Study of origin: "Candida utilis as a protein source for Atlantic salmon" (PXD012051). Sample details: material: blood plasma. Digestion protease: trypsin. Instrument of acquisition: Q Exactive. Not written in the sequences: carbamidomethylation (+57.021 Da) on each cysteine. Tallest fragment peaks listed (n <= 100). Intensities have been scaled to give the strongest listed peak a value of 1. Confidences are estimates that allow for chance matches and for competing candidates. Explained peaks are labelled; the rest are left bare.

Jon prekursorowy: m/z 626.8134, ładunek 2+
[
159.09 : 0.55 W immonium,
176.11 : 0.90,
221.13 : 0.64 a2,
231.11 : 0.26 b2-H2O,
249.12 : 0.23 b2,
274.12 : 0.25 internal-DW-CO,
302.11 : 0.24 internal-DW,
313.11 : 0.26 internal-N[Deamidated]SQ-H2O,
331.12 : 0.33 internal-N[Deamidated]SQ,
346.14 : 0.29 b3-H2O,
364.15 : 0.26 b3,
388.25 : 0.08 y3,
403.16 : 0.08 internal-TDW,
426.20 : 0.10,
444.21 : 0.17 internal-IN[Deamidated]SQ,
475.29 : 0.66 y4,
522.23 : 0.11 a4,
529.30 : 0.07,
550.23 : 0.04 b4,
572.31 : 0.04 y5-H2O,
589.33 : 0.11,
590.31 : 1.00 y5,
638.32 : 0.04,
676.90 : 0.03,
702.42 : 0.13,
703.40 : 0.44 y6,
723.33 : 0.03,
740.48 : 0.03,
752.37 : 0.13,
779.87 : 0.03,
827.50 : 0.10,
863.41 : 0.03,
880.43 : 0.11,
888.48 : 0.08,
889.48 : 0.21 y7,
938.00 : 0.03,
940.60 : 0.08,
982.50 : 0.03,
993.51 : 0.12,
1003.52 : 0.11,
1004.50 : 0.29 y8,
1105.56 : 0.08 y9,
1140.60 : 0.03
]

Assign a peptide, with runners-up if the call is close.
FTDWIN[Deamidated]SQIK
Certainty: 0.99